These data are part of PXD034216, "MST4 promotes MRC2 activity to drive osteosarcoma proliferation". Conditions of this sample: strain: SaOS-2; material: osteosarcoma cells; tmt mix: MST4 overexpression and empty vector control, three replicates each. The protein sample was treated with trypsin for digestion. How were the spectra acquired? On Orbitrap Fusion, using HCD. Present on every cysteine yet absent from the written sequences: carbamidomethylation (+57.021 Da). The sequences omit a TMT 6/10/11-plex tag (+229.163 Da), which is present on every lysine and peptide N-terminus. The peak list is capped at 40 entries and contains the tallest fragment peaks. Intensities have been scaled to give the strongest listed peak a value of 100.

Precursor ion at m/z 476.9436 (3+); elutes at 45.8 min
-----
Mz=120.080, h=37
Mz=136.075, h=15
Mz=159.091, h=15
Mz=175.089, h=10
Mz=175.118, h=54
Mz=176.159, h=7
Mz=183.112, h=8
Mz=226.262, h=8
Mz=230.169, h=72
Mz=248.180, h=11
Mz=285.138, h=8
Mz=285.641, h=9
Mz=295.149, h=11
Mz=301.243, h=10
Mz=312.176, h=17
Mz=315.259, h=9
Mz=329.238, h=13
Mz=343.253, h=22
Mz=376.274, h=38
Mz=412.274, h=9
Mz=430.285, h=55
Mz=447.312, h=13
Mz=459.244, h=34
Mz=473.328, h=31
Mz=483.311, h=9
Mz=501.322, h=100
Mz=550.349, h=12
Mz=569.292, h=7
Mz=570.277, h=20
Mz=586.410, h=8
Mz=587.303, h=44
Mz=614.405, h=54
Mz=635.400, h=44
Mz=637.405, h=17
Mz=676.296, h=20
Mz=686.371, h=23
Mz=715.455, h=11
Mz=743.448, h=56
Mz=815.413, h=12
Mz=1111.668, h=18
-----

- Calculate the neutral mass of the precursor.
  That works out to 1427.809 Da: (m/z − 1.00728) × 3.

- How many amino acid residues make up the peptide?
  10 residues.

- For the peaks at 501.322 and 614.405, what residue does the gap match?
  Subtraction gives 113.083, which matches the residue mass of leucine or isoleucine (L/I) (113.084).

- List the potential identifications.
  LSALEVQFHR (99%)

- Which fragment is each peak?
  175.118 (y1 +R), 312.176 (y2 +H), 459.244 (y3 +F), 587.303 (y4 +Q), 686.371 (y5 +V), 815.413 (y6 +E), 343.253 (b1 +L), 430.285 (b2 +S), 501.322 (b3 +A), 614.405 (b4 +L), 743.448 (b5 +E), 295.149 (y2-NH3), 569.292 (y4-H2O), 570.277 (y4-NH3), 285.641 (y4-NH3²⁺), 412.274 (b2-H2O), 483.311 (b3-H2O), 315.259 (a1), 473.328 (a3), 586.410 (a4), 715.455 (a5), 120.080 (immonium F), 230.169 (whole tag)

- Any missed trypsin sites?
  No, none.

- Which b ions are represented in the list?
  b1, b2, b3, b4 and b5.